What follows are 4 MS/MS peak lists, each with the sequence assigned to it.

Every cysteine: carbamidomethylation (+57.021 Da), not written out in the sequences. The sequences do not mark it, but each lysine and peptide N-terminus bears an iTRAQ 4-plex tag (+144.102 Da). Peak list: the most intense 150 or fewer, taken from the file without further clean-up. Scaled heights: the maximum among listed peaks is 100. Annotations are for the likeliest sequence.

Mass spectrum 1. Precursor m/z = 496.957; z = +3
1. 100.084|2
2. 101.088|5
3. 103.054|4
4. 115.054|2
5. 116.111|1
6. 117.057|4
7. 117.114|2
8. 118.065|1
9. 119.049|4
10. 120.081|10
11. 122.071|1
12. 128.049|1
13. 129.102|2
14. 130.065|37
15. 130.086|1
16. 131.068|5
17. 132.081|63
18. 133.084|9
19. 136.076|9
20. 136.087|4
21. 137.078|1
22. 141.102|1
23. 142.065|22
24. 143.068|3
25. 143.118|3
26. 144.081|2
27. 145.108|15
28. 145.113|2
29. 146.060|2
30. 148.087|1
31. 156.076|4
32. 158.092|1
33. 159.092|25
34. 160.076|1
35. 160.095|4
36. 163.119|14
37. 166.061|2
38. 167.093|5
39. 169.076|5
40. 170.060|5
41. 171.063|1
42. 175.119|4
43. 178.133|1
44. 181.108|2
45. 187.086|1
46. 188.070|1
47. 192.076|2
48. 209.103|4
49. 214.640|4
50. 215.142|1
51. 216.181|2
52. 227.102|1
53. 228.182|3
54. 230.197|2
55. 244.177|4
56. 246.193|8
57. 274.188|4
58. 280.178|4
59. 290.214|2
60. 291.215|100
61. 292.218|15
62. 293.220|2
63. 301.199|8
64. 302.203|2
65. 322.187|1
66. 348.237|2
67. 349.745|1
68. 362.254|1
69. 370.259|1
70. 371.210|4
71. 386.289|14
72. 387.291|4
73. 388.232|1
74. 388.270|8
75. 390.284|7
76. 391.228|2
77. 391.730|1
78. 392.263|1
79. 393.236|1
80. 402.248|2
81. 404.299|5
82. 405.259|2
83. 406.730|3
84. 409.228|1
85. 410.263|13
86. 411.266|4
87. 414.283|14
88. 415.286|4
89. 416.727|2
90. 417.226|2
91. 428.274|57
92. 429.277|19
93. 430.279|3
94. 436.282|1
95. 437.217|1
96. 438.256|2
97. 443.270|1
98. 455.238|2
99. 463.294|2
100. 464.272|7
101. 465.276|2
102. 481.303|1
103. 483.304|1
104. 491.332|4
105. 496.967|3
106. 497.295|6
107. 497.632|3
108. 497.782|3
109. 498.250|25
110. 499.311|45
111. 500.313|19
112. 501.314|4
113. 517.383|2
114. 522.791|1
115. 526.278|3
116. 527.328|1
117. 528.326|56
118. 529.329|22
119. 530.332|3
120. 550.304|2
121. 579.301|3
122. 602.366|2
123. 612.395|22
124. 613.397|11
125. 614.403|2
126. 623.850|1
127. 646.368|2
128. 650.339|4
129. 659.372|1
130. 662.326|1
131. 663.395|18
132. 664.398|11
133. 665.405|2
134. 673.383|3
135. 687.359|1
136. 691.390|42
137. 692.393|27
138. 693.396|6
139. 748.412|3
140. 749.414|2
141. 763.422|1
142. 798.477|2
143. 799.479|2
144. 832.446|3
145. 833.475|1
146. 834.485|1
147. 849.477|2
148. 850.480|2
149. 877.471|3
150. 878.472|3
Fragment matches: 291.22 -> y1 | 428.27 -> y2 | 214.64 -> y2^2 | 499.31 -> y3 | 612.40 -> y4 | 798.48 -> y5 | 244.18 -> b1 | 301.20 -> b2 | 414.28 -> b3 | 528.33 -> b4 | 691.39 -> b5 | 877.47 -> b6 | 274.19 -> y1-NH3 | 410.26 -> y2-H2O | 481.30 -> y3-H2O | 391.23 -> y5-NH3^2 | 673.38 -> b5-H2O | 216.18 -> a1 | 386.29 -> a3 | 663.40 -> a5 | 849.48 -> a6 | 181.11 -> AH-CO internal | 209.10 -> AH internal | 322.19 -> LAH internal | 371.21 -> WLA internal | 136.08 -> immonium Y | 159.09 -> immonium W | 145.11 -> intact tag | 116.11 -> reporter ion | 117.11 -> reporter ion | 137.08 -> immonium Y 13C | 160.10 -> immonium W 13C | 215.14 -> y2^2 13C | 292.22 -> y1 13C | 293.22 -> y1 13C2 | 302.20 -> b2 13C | 387.29 -> a3 13C | 391.73 -> y5-NH3^2 13C | 411.27 -> y2-H2O 13C | 415.29 -> b3 13C | 429.28 -> y2 13C | 430.28 -> y2 13C2 | 500.31 -> y3 13C | 501.31 -> y3 13C2 | 529.33 -> b4 13C | 530.33 -> b4 13C2 | 613.40 -> y4 13C | 614.40 -> y4 13C2 | 664.40 -> a5 13C | 665.41 -> a5 13C2 | 692.39 -> b5 13C | 693.40 -> b5 13C2 | 799.48 -> y5 13C | 850.48 -> a6 13C | 878.47 -> b6 13C
Proposed sequence: VGINYWLAHK (secure, 99%)
Formula: C66[13C]6H109N17[15N]2O15
Species: Bos taurus
Stretches of unproven order: none

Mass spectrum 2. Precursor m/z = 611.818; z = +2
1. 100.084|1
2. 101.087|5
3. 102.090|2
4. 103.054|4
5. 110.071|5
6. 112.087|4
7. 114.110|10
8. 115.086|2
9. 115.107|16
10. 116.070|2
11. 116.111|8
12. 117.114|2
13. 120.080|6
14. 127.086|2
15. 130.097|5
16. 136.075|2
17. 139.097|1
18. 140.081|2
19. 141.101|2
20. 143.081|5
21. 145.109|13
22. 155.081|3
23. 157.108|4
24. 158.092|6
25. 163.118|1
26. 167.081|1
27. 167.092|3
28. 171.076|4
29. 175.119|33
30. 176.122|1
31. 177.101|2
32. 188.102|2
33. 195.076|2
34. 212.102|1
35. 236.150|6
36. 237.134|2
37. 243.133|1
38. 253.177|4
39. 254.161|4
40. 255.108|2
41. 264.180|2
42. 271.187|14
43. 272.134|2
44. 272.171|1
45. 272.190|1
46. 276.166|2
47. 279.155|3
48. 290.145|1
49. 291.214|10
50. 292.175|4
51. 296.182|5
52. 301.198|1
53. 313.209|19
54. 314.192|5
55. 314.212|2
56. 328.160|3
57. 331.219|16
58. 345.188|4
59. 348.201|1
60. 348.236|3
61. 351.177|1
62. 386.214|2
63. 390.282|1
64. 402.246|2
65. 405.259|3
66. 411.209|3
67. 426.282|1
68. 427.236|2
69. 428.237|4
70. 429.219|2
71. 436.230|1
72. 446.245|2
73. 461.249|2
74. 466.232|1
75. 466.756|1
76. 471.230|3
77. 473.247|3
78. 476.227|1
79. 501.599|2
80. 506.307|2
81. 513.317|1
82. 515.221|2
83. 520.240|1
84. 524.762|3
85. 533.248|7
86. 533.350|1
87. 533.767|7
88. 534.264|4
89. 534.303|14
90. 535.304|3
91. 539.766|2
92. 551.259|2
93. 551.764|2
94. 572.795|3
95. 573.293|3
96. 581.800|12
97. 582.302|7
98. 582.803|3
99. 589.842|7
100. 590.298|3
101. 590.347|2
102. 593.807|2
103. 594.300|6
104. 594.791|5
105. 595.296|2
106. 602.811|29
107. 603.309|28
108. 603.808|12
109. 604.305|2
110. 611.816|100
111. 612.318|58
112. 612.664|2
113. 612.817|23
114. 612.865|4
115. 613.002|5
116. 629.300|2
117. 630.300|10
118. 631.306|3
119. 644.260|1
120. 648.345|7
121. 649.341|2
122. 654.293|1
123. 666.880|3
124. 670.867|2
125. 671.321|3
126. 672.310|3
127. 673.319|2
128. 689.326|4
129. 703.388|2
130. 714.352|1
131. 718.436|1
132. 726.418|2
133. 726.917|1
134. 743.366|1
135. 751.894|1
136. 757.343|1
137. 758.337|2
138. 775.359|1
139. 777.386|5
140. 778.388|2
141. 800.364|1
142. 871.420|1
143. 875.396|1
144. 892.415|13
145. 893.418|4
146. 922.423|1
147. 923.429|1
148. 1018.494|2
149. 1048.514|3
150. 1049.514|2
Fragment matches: 175.12 -> y1 | 331.22 -> y2 | 446.25 -> y3 | 689.33 -> y5 | 466.23 -> y7^2 | 292.18 -> b1 | 405.26 -> b2 | 534.30 -> b3 | 648.35 -> b4 | 777.39 -> b5 | 892.42 -> b6 | 1048.51 -> b7 | 524.76 -> b7^2 | 157.11 -> y1-H2O | 158.09 -> y1-NH3 | 313.21 -> y2-H2O | 314.19 -> y2-NH3 | 428.24 -> y3-H2O | 429.22 -> y3-NH3 | 671.32 -> y5-H2O | 672.31 -> y5-NH3 | 800.36 -> y6-H2O | 875.40 -> b6-NH3 | 264.18 -> a1 | 506.31 -> a3 | 602.81 -> precursor-H2O^2 | 611.82 -> precursor^2 | 515.22 -> NEDR internal | 112.09 -> immonium R-NH3 | 120.08 -> immonium F | 145.11 -> intact tag | 114.11 -> reporter ion | 115.11 -> reporter ion | 116.11 -> reporter ion | 117.11 -> reporter ion | 176.12 -> y1 13C | 314.21 -> y2-H2O 13C | 535.30 -> b3 13C | 603.31 -> precursor-H2O^2 13C | 603.81 -> precursor-H2O^2 13C2 | 604.31 -> precursor-H2O^2 13C3 | 612.32 -> precursor^2 13C | 612.82 -> precursor^2 13C2 | 673.32 -> y5-NH3 13C | 778.39 -> b5 13C | 893.42 -> b6 13C | 1049.51 -> b7 13C
Proposed sequence: FLENEDRR (secure, 99%)
Formula: C49[13C]3H83N16[15N]O17
Species: Homo sapiens
Stretches of unproven order: none

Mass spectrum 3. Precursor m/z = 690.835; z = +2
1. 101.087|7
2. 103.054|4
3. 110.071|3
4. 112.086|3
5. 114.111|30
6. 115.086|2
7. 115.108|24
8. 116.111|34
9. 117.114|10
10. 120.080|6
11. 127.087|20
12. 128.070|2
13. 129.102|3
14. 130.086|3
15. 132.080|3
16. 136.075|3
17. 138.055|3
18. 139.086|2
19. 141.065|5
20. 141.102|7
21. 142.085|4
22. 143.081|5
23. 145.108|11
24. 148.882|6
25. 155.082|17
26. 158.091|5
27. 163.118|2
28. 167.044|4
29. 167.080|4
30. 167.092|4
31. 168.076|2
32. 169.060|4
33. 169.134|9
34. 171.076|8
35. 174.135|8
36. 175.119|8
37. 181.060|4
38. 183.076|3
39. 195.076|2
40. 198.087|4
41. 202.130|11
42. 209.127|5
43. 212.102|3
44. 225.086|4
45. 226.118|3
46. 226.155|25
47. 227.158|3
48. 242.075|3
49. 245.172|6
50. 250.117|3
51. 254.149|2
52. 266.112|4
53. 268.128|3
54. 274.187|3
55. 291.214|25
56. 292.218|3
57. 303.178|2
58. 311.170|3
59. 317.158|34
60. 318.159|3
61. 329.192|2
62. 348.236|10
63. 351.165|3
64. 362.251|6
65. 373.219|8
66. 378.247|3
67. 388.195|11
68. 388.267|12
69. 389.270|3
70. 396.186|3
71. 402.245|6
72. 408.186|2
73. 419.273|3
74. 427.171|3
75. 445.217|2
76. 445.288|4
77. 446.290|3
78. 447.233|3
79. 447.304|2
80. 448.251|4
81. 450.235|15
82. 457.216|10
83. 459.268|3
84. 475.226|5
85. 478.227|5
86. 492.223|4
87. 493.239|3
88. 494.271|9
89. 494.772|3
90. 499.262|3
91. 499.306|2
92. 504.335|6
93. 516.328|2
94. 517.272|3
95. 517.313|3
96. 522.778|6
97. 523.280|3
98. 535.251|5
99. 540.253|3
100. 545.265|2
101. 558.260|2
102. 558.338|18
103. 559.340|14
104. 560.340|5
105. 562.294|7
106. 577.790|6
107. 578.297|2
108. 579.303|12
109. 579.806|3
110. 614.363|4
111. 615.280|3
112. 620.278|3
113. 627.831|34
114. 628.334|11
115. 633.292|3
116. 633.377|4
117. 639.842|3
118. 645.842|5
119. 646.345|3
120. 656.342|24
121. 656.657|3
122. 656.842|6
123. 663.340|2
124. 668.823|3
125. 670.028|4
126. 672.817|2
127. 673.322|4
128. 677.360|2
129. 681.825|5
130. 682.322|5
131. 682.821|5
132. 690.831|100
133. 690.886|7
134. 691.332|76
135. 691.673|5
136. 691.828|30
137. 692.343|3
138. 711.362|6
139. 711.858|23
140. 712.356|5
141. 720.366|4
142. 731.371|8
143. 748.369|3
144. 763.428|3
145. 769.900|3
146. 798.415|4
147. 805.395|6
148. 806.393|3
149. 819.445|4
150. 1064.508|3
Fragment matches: 175.12 -> y1 | 448.25 -> y4 | 562.29 -> y5 | 748.37 -> y6 | 805.40 -> y7 | 1064.51 -> y10 | 202.13 -> b1 | 317.16 -> b2 | 388.20 -> b3 | 475.23 -> b4 | 633.29 -> b6 | 158.09 -> y1-NH3 | 545.27 -> y5-NH3 | 457.22 -> b4-H2O | 558.26 -> b5-H2O | 615.28 -> b6-H2O | 174.14 -> a1 | 447.23 -> a4 | 681.83 -> precursor-H2O^2 | 682.32 -> precursor-NH3^2 | 690.83 -> precursor^2 | 112.09 -> immonium R-NH3 | 145.11 -> intact tag | 114.11 -> reporter ion | 115.11 -> reporter ion | 116.11 -> reporter ion | 117.11 -> reporter ion | 318.16 -> b2 13C | 682.82 -> precursor-NH3^2 13C | 691.33 -> precursor^2 13C | 691.83 -> precursor^2 13C2 | 806.39 -> y7 13C
Proposed sequence: GDASTGWNSVSR (secure, 99%)
Formula: C54[13C]3H89N18[15N]O21
Species: Homo sapiens
Stretches of unproven order: S9-S11

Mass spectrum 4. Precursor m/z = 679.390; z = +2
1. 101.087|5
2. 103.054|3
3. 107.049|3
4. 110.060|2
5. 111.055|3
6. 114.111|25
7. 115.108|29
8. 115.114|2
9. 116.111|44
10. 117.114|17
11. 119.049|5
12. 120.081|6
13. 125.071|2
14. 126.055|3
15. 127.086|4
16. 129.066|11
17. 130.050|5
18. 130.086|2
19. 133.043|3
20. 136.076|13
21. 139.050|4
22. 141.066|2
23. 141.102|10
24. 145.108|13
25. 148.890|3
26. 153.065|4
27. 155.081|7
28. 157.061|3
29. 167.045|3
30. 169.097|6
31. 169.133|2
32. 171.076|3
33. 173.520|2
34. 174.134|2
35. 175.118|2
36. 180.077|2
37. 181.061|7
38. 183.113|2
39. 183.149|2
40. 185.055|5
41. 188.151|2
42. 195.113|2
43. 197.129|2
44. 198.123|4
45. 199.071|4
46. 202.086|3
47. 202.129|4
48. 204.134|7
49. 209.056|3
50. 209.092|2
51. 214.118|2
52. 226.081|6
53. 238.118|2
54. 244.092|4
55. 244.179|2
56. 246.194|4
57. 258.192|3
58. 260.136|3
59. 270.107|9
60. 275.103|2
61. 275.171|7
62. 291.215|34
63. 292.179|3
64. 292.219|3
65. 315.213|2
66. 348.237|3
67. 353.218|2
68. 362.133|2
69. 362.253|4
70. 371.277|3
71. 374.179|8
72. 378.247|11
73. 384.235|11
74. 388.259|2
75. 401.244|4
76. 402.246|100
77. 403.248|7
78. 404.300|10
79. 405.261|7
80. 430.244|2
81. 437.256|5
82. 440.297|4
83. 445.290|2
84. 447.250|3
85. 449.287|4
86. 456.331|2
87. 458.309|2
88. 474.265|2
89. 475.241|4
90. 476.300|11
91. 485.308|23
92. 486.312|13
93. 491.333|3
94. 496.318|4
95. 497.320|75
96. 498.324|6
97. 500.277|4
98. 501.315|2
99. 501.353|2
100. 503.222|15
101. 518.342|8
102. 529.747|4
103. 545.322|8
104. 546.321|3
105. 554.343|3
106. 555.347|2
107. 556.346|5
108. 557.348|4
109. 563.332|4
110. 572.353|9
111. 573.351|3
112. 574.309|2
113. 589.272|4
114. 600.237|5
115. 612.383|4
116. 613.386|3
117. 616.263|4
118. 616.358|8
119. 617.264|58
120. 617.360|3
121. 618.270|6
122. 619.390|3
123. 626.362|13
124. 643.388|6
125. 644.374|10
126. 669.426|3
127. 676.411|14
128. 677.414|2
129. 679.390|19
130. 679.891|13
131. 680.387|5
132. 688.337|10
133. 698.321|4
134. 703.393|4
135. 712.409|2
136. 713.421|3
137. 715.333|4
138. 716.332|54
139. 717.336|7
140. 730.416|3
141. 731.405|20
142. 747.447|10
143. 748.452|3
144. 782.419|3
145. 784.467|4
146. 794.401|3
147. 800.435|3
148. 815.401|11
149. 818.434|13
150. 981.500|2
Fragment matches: 175.12 -> y1 | 612.38 -> y5 | 713.42 -> y6 | 784.47 -> y7 | 202.13 -> b1 | 315.21 -> b2 | 475.24 -> b3 | 574.31 -> b4 | 174.13 -> a1 | 447.25 -> a3 | 679.39 -> precursor^2 | 133.04 -> immonium C(cam) | 145.11 -> intact tag | 114.11 -> reporter ion | 115.11 -> reporter ion | 115.11 -> reporter ion | 116.11 -> reporter ion | 117.11 -> reporter ion | 613.39 -> y5 13C | 679.89 -> precursor^2 13C | 680.39 -> precursor^2 13C2
Proposed sequence: GLCVATPVQLR (probable, 90%)
Formula: C56[13C]3H104N17[15N]O16S
Stretches of unproven order: P7-L10

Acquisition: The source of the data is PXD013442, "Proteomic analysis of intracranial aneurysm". The sample comes from Homo sapiens. Pooled tissue disrupted in liquid nitrogen, lysed in 0.5% SDS/100 mM TEAB, BCA assay; serum pooled and depleted with MARS-14 column; iTRAQ labelling; LC-MS/MS on LTQ Orbitrap. Experimental condition: material: brain vessel tissue; groups in itraq mix: control and three intracranial aneurysm subgroups (pooled). Proteins were proteolysed with trypsin. Precursors were fragmented using HCD; instrument: LTQ Orbitrap.